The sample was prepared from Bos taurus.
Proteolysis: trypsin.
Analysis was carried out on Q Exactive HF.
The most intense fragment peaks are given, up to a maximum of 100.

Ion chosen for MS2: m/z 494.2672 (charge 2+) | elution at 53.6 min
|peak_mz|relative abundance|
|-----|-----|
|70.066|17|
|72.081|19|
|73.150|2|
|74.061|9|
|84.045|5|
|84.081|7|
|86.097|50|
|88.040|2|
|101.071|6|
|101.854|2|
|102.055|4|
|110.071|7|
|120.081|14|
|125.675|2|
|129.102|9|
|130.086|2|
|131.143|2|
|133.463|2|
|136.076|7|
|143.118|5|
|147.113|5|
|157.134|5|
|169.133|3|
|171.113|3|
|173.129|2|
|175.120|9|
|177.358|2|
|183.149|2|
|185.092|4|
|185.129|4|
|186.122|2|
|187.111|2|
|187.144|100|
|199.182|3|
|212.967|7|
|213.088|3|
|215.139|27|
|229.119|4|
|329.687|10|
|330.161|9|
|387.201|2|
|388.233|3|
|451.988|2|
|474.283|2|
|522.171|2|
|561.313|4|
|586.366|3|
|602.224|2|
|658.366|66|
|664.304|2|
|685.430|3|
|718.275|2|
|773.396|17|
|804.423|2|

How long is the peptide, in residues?
Its length is 8 residues.

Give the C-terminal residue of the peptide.
Residue: arginine (R).

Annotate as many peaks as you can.
a2+ 187.144, y5+ 658.366, imm L/I 86.097, b2+ 215.139, imm P 70.066, y6+ 773.396, y5++ 329.687, a1+ 74.061, y1+ 175.120, int. LD 229.119, int. PS 185.092, y4+ 561.313, int. DP 213.088, y3+ 474.283, imm D 88.040, y6++ 387.201

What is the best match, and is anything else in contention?
#1 TLDPSWLR, probability 99%

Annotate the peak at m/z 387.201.
Ion y6++ is the peak at m/z 387.201: the last 6 residues (DPSWLR), charge 2+.

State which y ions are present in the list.
y1, y3, y4, y5 and y6.

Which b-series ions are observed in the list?
b2.